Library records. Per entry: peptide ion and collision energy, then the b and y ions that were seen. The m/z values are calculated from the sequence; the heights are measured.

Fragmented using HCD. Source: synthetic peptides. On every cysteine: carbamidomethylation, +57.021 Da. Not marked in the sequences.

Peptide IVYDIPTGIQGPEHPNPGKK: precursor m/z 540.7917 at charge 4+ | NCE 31
147.113 ... 15 = y1
213.160 ... 67 = b2
215.145 ... 1 = y4 2+
275.208 ... 4 = y2
320.692 ... 5 = y6 2+
332.229 ... 1 = y3
335.182 ... 2 = y9 3+
354.189 ... 1 = y10 3+
376.223 ... 3 = b3
389.222 ... 7 = y7 2+
396.876 ... 5 = y11 3+
429.282 ... 22 = y4
434.570 ... 4 = y12 3+
453.743 ... 1 = y8 2+
487.260 ... 1 = y14 3+
491.250 ... 46 = b4
502.270 ... 19 = y9 2+
519.611 ... 48 = y15 3+
530.780 ... 100 = y10 2+
543.325 ... 3 = y5
557.306 ... 5 = y16 3+
594.810 ... 36 = y11 2+
604.334 ... 27 = b5
640.378 ... 32 = y6
651.352 ... 9 = y12 2+
679.862 ... 39 = y13 2+
701.387 ... 3 = b6
730.386 ... 25 = y14 2+
760.891 ... 3 = b14 2+
777.437 ... 7 = y7
778.913 ... 46 = y15 2+
835.455 ... 3 = y16 2+
859.456 ... 16 = b8
892.968 ... 2 = y17 2+
972.540 ... 1 = b9
1003.532 ... 4 = y9
1060.553 ... 7 = y10
1188.612 ... 2 = y11

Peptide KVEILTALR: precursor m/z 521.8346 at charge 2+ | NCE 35
175.119 ... 12 = y1
228.171 ... 7 = b2
288.203 ... 2 = y2
357.213 ... 6 = b3
359.240 ... 4 = y3
460.288 ... 18 = y4
470.297 ... 3 = b4
573.372 ... 32 = y5
583.381 ... 2 = b5
684.429 ... 1 = b6
686.456 ... 32 = y6
755.466 ... 1 = b7
815.499 ... 100 = y7
914.567 ... 52 = y8

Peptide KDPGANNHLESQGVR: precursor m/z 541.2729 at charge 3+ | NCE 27
175.119 ... 2 = y1
244.129 ... 12 = b2
331.209 ... 1 = y3
341.182 ... 1 = b3
394.717 ... 1 = y7 2+
398.203 ... 1 = b4
417.696 ... 6 = b8 2+
459.267 ... 1 = y4
463.246 ... 1 = y8 2+
474.238 ... 4 = b9 2+
520.268 ... 1 = y9 2+
538.760 ... 3 = b10 2+
546.299 ... 5 = y5
577.289 ... 1 = y10 2+
583.283 ... 1 = b6
612.808 ... 2 = y11 2+
641.318 ... 7 = y12 2+
646.305 ... 1 = b12 2+
674.816 ... 1 = b13 2+
675.342 ... 11 = y6
689.845 ... 100 = y13 2+
697.326 ... 2 = b7
747.358 ... 21 = y14 2+
788.426 ... 6 = y7
834.385 ... 2 = b8
925.485 ... 2 = y8
1039.528 ... 1 = y9

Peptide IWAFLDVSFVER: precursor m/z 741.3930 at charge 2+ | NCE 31
175.119 ... 18 = y1
300.171 ... 62 = b2
304.162 ... 6 = y2
371.208 ... 38 = b3
403.230 ... 1 = y3
518.276 ... 5 = b4
550.298 ... 4 = y4
637.330 ... 23 = y5
736.399 ... 34 = y6
851.426 ... 48 = y7
964.510 ... 48 = y8
1111.578 ... 49 = y9
1182.615 ... 100 = y10
1368.695 ... 4 = y11

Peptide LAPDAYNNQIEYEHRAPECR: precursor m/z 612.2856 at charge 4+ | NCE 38
175.119 ... 17 = y1
185.128 ... 20 = b2
281.126 ... 2 = y4 2+
309.152 ... 2 = y7 3+
335.150 ... 44 = y2
394.695 ... 5 = y6 2+
463.225 ... 50 = y7 2+
468.245 ... 1 = b5
527.746 ... 10 = y8 2+
561.245 ... 30 = y4
609.278 ... 53 = y9 2+
629.299 ... 1 = b16 3+
632.282 ... 25 = y5
673.799 ... 100 = y10 2+
722.320 ... 4 = y17 3+
730.341 ... 62 = y11 2+
794.370 ... 11 = y12 2+
851.392 ... 13 = y13 2+
908.413 ... 24 = y14 2+
925.442 ... 1 = y7
989.945 ... 9 = y15 2+
1025.463 ... 9 = y16 2+
1082.977 ... 8 = y17 2+